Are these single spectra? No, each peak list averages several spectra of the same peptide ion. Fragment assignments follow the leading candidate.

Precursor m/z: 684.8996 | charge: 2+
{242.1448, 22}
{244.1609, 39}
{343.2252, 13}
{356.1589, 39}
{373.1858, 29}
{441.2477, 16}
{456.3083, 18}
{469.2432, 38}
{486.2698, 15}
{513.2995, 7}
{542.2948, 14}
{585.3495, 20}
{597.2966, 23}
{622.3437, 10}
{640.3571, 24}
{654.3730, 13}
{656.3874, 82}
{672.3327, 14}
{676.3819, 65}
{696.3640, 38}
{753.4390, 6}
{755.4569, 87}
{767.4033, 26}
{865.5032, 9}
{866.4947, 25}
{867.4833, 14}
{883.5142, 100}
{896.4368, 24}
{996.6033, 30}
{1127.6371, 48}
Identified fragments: {"y2 +PK": 244.16, "y3 +V": 343.23, "y4 +L": 456.31, "y5 +E": 585.35, "y6 +A": 656.39, "y7 +V": 755.46, "y8 +Q": 883.51, "y9 +I": 996.60, "y10 +M": 1127.64, "b2 +QL": 242.14, "b3 +M": 373.19, "b4 +I": 486.27, "y8-H2O": 865.50, "y8-NH3": 866.49, "b3-NH3": 356.16, "b4-NH3": 469.24, "b5-NH3": 597.30, "b6-NH3": 696.36, "b7-NH3": 767.40, "b8-NH3": 896.44, "parent-NH3++": 676.38, "y8-NH3 isotope": 867.48}
Putative IDs:
1. QLMIQVAELVPK (firm)
Modifications: none | Elemental formula: C62H109N15O17S | Theoretical neutral mass: 1367.7847 Da | Bond coverage: 9 of 11 | Residues whose order the peaks leave open: Q1-L2, P11-K12

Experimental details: Organism(s): Zea mays. Precursor fragmentation: CID.